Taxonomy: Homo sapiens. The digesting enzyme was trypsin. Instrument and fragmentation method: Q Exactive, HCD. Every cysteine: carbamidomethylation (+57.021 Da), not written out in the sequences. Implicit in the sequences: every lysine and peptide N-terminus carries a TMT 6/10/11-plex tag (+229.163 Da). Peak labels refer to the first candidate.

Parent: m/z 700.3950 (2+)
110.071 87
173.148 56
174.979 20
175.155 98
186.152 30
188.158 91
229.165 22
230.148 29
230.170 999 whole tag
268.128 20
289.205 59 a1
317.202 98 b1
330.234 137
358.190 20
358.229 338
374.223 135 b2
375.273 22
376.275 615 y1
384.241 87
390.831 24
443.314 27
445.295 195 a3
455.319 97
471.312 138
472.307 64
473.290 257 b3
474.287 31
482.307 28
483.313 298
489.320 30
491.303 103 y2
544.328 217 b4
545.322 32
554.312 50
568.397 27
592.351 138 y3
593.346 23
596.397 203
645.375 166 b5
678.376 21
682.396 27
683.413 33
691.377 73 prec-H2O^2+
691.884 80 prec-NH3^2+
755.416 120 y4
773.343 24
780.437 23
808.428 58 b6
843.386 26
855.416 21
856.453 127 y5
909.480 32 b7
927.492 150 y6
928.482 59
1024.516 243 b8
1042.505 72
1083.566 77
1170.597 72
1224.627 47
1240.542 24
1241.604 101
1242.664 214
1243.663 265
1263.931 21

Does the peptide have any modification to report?
No, none to report.

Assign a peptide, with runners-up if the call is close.
SGVATYTDK
Match confidence: 99%
Other candidates: -

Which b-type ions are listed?
b1, b2, b3, b4, b5, b6, b7 and b8.